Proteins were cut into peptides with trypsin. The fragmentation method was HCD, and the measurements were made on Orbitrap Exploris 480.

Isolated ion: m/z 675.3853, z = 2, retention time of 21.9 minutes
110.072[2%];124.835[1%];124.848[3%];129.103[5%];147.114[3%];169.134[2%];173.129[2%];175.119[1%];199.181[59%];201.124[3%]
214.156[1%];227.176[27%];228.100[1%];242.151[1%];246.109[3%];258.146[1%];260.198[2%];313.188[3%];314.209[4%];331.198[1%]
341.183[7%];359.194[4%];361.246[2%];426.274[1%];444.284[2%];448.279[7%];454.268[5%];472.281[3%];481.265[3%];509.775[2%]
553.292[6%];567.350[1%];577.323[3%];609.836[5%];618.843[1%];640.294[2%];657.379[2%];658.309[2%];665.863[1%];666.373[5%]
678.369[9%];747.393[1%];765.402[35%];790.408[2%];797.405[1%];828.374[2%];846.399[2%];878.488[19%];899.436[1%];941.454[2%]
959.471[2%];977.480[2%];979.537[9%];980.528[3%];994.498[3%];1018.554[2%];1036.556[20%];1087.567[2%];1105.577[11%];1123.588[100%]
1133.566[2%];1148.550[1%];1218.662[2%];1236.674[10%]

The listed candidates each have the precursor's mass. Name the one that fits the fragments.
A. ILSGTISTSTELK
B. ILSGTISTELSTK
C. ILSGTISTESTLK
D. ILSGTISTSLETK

Final answer: C, ILSGTISTESTLK.

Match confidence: very high
Identified fragments:
147.114,y1
260.198,y2
361.246,y3
448.279,y4
577.323,y5
678.369,y6
765.402,y7
878.488,y8
979.537,y9
1036.556,y10
1123.588,y11
1236.674,y12
618.843,y12++
227.176,b2
314.209,b3
472.281,b5
129.103,y1-H2O
747.393,y7-H2O
481.265,y9-H2O++
1018.554,y10-H2O
509.775,y10-H2O++
1105.577,y11-H2O
553.292,y11-H2O++
1218.662,y12-H2O
609.836,y12-H2O++
454.268,b5-H2O
567.350,b6-H2O
199.181,a2
444.284,a5
666.373,precursor-H2O++
173.129,LS-CO internal
201.124,LS internal
228.100,SGT-H2O internal
246.109,SGT internal
258.146,LSG internal
359.194,LSGT internal